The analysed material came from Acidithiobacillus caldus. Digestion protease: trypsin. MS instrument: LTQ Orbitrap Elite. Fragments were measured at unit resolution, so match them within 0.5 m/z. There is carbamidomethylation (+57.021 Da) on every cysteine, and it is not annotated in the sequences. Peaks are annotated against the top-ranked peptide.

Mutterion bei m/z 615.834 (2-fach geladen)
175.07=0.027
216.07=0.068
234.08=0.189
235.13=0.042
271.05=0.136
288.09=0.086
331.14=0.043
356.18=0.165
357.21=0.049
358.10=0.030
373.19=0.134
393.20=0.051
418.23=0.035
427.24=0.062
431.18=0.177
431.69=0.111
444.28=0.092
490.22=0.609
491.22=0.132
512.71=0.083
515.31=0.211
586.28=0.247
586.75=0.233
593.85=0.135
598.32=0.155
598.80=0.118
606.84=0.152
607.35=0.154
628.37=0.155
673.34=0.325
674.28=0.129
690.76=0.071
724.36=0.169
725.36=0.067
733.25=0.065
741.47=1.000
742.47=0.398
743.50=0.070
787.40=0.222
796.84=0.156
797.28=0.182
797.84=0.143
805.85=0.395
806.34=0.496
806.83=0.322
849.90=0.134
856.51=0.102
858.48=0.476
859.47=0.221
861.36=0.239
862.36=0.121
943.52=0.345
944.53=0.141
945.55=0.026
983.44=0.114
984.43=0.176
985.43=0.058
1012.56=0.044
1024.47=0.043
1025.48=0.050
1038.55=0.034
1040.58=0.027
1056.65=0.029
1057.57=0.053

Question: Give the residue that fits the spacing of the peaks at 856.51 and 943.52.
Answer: A gap of 87.01 fits serine (S), residue mass 87.03.

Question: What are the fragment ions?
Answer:
175.07 → y(1) +R
373.19 → y(3) +PT
444.28 → y(4) +A
515.31 → y(5) +A
628.37 → y(6) +L
741.47 → y(7) +L
856.51 → y(8) +D
943.52 → y(9) +S
288.09 → b(2) +MR
490.22 → b(4) +SD
787.40 → b(7) +LLA
858.48 → b(8) +A
1056.65 → b(10) +PT
356.18 → y(3)-NH3
427.24 → y(4)-NH3
271.05 → b(2)-NH3
586.28 → b(5)-NH3
1038.55 → b(10)-H2O
606.84 → prec-H2O²⁺
491.22 → b(4) 13C
742.47 → y(7) 13C
859.47 → b(8) 13C
944.53 → y(9) 13C

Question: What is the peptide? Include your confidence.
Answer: MRSDLLAAPTR, probability 99%

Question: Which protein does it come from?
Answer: Probable inorganic carbon transporter subunit DabA (dabA, A0A1E7YT73), residues 179 to 189.

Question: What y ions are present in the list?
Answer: y1, y3, y4, y5, y6, y7, y8 and y9.

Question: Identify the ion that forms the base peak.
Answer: Identity of m/z 741.47: y(7) - the last 7 residues (LLAAPTR), charge 1+.